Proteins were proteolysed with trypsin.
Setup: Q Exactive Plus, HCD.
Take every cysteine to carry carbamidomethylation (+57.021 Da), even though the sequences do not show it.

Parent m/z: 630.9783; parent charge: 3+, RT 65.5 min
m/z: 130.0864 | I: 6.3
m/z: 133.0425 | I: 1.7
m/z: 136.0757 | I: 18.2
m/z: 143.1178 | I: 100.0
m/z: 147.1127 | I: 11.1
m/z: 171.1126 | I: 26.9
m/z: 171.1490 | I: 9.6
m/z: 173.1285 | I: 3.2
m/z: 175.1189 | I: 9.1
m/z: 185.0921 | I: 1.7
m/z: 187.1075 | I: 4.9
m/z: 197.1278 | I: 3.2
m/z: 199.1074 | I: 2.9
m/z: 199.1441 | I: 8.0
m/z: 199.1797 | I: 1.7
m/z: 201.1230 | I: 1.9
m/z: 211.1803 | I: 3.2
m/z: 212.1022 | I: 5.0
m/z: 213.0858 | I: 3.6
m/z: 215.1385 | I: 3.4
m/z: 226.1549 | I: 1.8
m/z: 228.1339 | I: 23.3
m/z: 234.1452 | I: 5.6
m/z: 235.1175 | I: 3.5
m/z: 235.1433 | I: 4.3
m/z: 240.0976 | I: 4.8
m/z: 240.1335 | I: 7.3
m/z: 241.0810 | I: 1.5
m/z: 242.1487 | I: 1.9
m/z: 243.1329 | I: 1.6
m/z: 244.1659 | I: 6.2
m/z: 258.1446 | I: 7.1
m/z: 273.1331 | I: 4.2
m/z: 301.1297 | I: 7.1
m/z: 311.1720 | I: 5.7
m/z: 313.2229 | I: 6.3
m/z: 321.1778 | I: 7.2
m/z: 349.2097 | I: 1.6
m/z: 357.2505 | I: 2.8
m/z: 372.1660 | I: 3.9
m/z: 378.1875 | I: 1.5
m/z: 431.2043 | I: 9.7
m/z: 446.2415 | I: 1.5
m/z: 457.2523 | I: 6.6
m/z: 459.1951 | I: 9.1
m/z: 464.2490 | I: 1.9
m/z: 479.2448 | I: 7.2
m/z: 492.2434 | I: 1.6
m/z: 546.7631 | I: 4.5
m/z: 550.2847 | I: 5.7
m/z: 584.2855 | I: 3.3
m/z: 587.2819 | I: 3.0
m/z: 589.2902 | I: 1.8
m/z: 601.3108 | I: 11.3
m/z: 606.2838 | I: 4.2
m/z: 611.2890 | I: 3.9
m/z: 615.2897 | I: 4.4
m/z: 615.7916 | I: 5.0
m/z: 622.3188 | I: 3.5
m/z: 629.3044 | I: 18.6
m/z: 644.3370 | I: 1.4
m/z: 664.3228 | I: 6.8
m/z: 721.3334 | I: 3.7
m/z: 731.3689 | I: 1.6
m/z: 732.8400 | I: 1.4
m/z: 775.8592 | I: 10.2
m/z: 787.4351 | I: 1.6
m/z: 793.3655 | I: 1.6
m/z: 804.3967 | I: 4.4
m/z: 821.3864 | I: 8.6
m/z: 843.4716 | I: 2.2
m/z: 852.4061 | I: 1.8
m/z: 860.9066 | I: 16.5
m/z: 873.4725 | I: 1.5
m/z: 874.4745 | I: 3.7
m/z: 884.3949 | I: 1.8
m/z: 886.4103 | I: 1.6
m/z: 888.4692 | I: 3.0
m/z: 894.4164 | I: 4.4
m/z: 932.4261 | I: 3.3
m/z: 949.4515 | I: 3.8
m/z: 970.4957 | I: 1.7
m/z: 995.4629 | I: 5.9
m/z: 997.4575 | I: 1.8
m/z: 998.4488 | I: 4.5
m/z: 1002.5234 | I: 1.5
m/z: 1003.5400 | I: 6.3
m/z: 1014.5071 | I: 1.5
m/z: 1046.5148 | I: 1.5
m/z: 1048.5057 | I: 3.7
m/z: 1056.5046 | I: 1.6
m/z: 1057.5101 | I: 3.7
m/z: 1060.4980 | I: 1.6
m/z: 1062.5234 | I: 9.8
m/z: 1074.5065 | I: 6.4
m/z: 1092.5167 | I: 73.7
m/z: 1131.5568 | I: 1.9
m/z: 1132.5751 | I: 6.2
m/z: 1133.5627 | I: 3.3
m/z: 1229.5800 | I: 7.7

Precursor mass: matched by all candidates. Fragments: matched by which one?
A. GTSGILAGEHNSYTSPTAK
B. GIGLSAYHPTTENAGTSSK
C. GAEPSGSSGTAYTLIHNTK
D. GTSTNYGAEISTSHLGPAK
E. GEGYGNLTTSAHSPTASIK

Answer: B, GIGLSAYHPTTENAGTSSK. Matches (b and y ions) = 1 for A, 17 for B, 1 for C, 1 for D and 2 for E.

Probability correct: 0.99
Assignments:
y1-17 130.0864
Y immonium 136.0757
a2 143.1178
y1 147.1127
b2 171.1126
internal-LS-28 173.1285
internal-PT 199.1074
internal-LS 201.1230
b3 228.1339
y2 234.1452
internal-HP 235.1175
internal-GLS-18 240.1335
internal-GLS 258.1446
internal-YH-28 273.1331
internal-YH 301.1297
y3 321.1778
internal-AYH 372.1660
internal-SAYH 459.1951
y5 479.2448
y11(2+) 546.7631
y6 550.2847
y12-18(2+) 606.2838
y12(2+) 615.2897
y12(2+)+i 615.7916
b7-18 644.3370
y7 664.3228
y15(2+) 775.8592
y8 793.3655
y17-17(2+) 852.4061
y17(2+) 860.9066
y9 894.4164
y10 995.4629
y11-18 1074.5065
y11 1092.5167
y12 1229.5800